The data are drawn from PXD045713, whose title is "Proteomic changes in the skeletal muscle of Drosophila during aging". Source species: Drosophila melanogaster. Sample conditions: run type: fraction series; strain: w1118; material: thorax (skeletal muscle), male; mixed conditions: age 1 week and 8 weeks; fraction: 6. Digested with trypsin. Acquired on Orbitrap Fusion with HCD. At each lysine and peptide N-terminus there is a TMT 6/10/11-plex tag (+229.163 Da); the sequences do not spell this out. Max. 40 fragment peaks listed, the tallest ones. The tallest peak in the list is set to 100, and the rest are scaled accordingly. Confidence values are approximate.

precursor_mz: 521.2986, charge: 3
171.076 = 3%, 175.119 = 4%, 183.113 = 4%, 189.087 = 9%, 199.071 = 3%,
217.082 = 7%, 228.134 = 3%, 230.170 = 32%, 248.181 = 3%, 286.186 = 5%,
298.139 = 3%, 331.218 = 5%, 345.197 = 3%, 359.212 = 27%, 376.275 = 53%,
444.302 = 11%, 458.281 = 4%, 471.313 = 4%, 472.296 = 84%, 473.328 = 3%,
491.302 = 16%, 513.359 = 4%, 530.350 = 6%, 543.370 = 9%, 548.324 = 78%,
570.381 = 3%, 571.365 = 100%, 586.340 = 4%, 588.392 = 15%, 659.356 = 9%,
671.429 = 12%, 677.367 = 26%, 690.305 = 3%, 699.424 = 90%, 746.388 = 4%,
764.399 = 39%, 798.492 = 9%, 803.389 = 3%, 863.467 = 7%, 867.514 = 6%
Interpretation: EIVQVSEGDK [0.99]
Modifications: only the fixed ones; Chemical formula: C62[13C]8H118N14[15N]2O23; Precursor mass error: -1.6 ppm; Share of listed intensity explained: 90%; Bonds covered: 9 of 9; Measured neutral mass: 1560.874 Da; Residues the ladder does not order: none
Labelled peaks:
  189.087 int SE-CO
  199.071 int SE-H2O
  217.082 int SE
  228.134 int VQ
  230.170 intact tag
  331.218 a1
  359.212 b1
  376.275 y1
  444.302 a2
  472.296 b2
  491.302 y2
  543.370 a3
  548.324 y3
  571.365 b3
  659.356 y4-H2O
  671.429 a4
  677.367 y4
  699.424 b4
  746.388 y5-H2O
  764.399 y5
  798.492 b5
  863.467 y6
  867.514 b6-H2O